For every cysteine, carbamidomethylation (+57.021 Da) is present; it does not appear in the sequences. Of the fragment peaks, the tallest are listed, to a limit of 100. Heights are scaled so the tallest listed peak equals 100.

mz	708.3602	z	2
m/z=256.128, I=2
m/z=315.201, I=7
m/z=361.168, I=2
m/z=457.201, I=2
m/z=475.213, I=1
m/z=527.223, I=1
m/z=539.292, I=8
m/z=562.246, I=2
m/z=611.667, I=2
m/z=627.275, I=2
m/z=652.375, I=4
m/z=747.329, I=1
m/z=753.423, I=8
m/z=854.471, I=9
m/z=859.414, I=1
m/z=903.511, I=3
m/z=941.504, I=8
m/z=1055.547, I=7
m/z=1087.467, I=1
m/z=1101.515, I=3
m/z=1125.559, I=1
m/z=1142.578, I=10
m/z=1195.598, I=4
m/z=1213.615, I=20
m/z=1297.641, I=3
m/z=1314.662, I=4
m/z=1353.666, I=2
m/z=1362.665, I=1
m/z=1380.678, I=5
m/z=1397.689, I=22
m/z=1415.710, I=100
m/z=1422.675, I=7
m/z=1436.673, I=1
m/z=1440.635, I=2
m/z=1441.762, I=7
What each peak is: 256.128 b3-H2O; 315.201 y3; 361.168 b4; 457.201 b5-H2O; 475.213 b5; 539.292 y5; 562.246 b6; 652.375 y6; 753.423 y7; 854.471 y8; 859.414 b9-H2O; 941.504 y9; 1055.547 y10; 1101.515 b11; 1125.559 y11-NH3; 1142.578 y11; 1195.598 y12-H2O; 1213.615 y12; 1297.641 y13-NH3; 1314.662 y13; 1415.710 precursor
Possible peptides:
1. TTASNSTTISHPAK | near certain
Mods: none
Molecular formula: C58H98N18O23
Mass error: +0.4 ppm
Cleavages seen: 10 of 13
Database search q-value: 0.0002
Protein's organism: Mus musculus
Order not fixed by the main ion series: S10-H11, P12-K14

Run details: Species of origin: Mus musculus. Protease for the digest: trypsin. The peptides were measured on timsTOF Pro 2. Where isotope peaks gave a fragment's charge, it was converted to its singly charged m/z.